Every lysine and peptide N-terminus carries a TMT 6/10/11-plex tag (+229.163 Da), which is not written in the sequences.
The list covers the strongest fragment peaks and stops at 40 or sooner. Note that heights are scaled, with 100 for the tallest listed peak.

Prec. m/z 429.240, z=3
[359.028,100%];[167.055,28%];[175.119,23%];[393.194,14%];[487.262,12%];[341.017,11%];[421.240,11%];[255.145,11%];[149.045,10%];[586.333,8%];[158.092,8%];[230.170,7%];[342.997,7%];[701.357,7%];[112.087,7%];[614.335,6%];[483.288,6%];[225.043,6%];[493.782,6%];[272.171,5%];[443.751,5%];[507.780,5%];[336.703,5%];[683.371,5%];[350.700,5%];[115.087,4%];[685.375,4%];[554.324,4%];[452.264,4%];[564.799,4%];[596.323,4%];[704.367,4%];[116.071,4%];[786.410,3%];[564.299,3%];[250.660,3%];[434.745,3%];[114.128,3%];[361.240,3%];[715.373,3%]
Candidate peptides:
1. NRAEVSQPR (0.99)
Modified residues: only the fixed ones | Chemical formula: C50[13C]4H93N18[15N]O17 | Calculated mass: 1284.7101 Da | Backbone bonds with an ion: 7 of 8 | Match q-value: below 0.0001 | From protein: Ubiquitin-like modifier-activating enzyme 1 (UBA1, A0A9L0SGW6) | Taxon: Equus caballus | Order not shown by the fragments: N1-R2
Annotation: 175.119 = y1; 272.171 = y2; 487.262 = y4; 586.333 = y5; 715.373 = y6; 786.410 = y7; 250.660 = b2(2+); 350.700 = b4(2+); 443.751 = b6(2+); 507.780 = b7(2+); 158.092 = y1-17; 255.145 = y2-17; 483.288 = b2-17; 554.324 = b3-17; 683.371 = b4-17; 434.745 = b6-18(2+); 112.087 = Imm-R-17; 230.170 = whole tag

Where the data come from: The sample was prepared from Equus caballus. Conditions of this sample: strain: Warmblood; material: gluteus medius muscle; mixed groups: myofibrillar myopathy and control horses in one TMT10 set; extract: RIPA buffer protein extract, tryptic peptides. Peptides were generated by digestion with trypsin. Tandem mass spectra were obtained on Q Exactive HF.